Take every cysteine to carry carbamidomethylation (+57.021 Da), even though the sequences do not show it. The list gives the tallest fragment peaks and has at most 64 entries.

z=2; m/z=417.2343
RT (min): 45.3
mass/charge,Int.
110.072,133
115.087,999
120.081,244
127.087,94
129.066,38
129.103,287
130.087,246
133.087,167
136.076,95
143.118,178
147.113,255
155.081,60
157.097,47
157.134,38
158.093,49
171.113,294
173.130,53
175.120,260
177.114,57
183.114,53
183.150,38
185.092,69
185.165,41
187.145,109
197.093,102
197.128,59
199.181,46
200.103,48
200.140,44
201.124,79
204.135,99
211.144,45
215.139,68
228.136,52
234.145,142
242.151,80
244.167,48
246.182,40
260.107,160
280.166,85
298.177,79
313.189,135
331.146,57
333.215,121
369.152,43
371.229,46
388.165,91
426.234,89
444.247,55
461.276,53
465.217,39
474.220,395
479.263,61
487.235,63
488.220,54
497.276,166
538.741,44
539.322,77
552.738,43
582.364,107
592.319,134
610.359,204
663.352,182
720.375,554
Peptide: LGAMQVSK, 99%
PTMs: none; Molecular formula: C35H64N10O11S; Calculated mass: 832.4477 Da; Mass error: +7.6 ppm; Explained intensity: 36%; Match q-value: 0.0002
Identified fragments:
ion	m/z
y7	720.375
b2	171.113
y1-H2O	129.103
y1	147.113
y1-NH3	130.087
y6	663.352
a2	143.118
internal-GAM	260.107
y2	234.145
y5	592.319
y3	333.215
internal-GAMQ	388.165
b3	242.151
internal-AMQ	331.146
y4-NH3	444.247
y4	461.276

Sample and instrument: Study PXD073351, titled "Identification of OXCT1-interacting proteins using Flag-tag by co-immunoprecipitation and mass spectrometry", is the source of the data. Origin (species): Homo sapiens. Flag immunoprecipitation from Huh7 cells, Flag peptide elution, SDS-PAGE with Coomassie staining, band excision, TCEP reduction, iodoacetamide alkylation, in-gel trypsin digestion; LC-MS/MS on Q Exactive HF-X. Digestion: trypsin. Spectra were recorded on Q Exactive HF-X using HCD fragmentation.